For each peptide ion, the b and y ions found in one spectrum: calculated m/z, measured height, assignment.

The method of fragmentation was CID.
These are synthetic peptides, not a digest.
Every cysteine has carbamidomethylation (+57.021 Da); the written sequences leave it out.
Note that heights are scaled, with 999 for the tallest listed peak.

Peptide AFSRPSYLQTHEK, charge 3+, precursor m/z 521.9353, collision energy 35
219.113 / 40 <b2>
257.635 / 20 <y4++>
276.155 / 20 <y2>
378.206 / 40 <y6++>
405.201 / 40 <b7++>
413.214 / 30 <y3>
459.738 / 20 <y7++>
462.246 / 170 <b4>
503.254 / 20 <y8++>
514.262 / 100 <y4>
551.780 / 20 <y9++>
576.296 / 10 <b10++>
629.831 / 20 <y10++>
642.321 / 150 <y5>
644.825 / 40 <b11++>
646.331 / 20 <b6>
673.347 / 999 <y11++>
709.347 / 90 <b12++>
746.881 / 140 <y12++>
755.405 / 50 <y6>
809.394 / 110 <b7>
922.478 / 20 <b8>

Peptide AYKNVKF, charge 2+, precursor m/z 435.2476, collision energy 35
166.086 / 450 <y1>
235.108 / 310 <b2>
254.150 / 10 <y4++>
288.661 / 20 <b5++>
294.181 / 210 <y2>
318.197 / 350 <y5++>
352.708 / 559 <b6++>
363.203 / 70 <b3>
393.250 / 80 <y3>
399.729 / 460 <y6++>
477.246 / 110 <b4>
507.293 / 400 <y4>
576.314 / 839 <b5>
635.388 / 999 <y5>
704.409 / 509 <b6>
798.451 / 60 <y6>

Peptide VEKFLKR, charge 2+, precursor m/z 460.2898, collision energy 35
175.119 / 340 <y1>
229.118 / 130 <b2>
303.214 / 100 <y2>
346.234 / 999 <y5++>
357.213 / 60 <b3>
373.234 / 10 <b6++>
410.756 / 360 <y6++>
416.298 / 320 <y3>
504.282 / 120 <b4>
563.366 / 749 <y4>
617.366 / 100 <b5>
691.461 / 509 <y5>
745.461 / 120 <b6>
820.504 / 40 <y6>

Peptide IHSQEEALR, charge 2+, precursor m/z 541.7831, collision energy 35
251.150 / 449 <b2>
338.182 / 43 <b3>
359.240 / 43 <y3>
485.241 / 565 <y8++>
488.283 / 43 <y4>
595.283 / 29 <b5>
617.325 / 43 <y5>
724.326 / 29 <b6>
745.384 / 159 <y6>
832.416 / 999 <y7>
908.447 / 29 <b8>

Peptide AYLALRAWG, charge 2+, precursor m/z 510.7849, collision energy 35
235.108 / 230 <b2>
245.132 / 60 <y4++>
262.119 / 70 <y2>
333.156 / 40 <y3>
348.192 / 230 <b3>
393.735 / 170 <y7++>
419.229 / 160 <b4>
473.269 / 999 <b8++>
475.266 / 40 <y8++>
489.257 / 190 <y4>
532.313 / 80 <b5>
602.341 / 300 <y5>
673.378 / 440 <y6>
688.414 / 130 <b6>
759.451 / 250 <b7>
786.462 / 400 <y7>

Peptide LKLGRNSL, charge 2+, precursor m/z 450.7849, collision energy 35
242.186 / 230 <b2>
330.195 / 20 <y6++>
341.722 / 10 <b6++>
355.270 / 70 <b3>
385.238 / 310 <b7++>
394.243 / 400 <y7++>
546.299 / 280 <y5>
659.383 / 999 <y6>
682.436 / 10 <b6>
769.468 / 40 <b7>
787.478 / 30 <y7>